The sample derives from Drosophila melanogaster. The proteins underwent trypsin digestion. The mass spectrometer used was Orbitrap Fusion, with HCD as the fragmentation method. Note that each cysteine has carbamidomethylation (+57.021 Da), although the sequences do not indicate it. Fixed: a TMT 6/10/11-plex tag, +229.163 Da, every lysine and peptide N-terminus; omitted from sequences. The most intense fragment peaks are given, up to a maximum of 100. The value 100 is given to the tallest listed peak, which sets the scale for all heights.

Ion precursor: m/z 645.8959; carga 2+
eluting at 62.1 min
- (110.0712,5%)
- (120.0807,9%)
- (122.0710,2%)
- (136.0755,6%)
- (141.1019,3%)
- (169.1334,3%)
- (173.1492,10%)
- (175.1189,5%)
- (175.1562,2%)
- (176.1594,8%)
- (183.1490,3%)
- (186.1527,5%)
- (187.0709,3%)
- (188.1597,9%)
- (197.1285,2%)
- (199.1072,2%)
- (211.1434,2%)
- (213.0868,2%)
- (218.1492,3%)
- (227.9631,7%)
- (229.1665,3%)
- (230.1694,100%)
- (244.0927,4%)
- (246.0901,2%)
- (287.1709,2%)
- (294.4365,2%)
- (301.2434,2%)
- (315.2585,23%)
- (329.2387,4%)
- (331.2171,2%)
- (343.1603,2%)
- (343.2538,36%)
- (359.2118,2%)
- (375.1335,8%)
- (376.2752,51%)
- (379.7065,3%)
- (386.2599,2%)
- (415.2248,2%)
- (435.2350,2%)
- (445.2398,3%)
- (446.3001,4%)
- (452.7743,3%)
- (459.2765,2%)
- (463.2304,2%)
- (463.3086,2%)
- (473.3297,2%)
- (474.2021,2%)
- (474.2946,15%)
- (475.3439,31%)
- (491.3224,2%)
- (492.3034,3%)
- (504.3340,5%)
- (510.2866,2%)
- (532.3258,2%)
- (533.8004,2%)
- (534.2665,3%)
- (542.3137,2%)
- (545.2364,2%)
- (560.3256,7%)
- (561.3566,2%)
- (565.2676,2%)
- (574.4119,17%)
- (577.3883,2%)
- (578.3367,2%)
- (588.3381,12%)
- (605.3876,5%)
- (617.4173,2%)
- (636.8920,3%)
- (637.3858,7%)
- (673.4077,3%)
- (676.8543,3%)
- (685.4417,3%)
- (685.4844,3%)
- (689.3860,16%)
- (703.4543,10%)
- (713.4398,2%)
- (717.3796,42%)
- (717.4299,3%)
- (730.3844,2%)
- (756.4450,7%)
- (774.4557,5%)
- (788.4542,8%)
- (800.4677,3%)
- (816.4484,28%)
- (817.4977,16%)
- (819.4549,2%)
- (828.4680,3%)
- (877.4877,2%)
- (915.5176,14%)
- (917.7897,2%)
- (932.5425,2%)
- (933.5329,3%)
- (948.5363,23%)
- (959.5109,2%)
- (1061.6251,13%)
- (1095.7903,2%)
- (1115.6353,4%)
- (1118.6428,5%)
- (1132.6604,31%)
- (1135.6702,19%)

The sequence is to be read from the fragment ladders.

Converting the precursor at m/z 645.8959 (2+) to neutral mass gives 1289.777 Da.

The y ions, taken from the C-terminus, build up from water plus a proton (19.018):
y1 376.2752: +357.2574 = K(+229.16)
y2 475.3439: +99.0687 = V
y3 574.4119: +99.0680 = V
y4 703.4543: +129.0424 = E
y5 817.4977: +114.0434 = N
y6 948.5363: +131.0386 = M
From the last y ion up to MH+: 342.25 = L/I with the terminal +229.16

b ladder from the N-terminus, baseline proton = 1.007:
b1 343.2538: +342.2465 = L/I with the terminal +229.16
b2 474.2946: +131.0408 = M
b3 588.3381: +114.0435 = N
b4 717.3796: +129.0415 = E
b5 816.4484: +99.0688 = V
b6 915.5176: +99.0692 = V
The whole peptide (MH+ - H2O) lies 357.26 above the last b ion, matching K(+229.16)

The spectrum is assigned to LMNEVVK, calculated mass 1289.778 Da. Caveat: nothing in these steps tells L from I.

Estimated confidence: 99%
Ion assignments:
376.2752,y(1)
475.3439,y(2)
574.4119,y(3)
703.4543,y(4)
817.4977,y(5)
948.5363,y(6)
343.2538,b(1)
474.2946,b(2)
588.3381,b(3)
717.3796,b(4)
816.4484,b(5)
915.5176,b(6)
685.4417,y(4)-H2O
800.4677,y(5)-NH3
315.2585,a(1)
446.3001,a(2)
689.3860,a(4)
788.4542,a(5)
636.8920,precursor-H2O++
637.3858,precursor-NH3++
244.0927,int. NE
246.0901,int. MN
343.1603,int. NEV
375.1335,int. MNE
474.2021,int. MNEV
230.1694,whole tag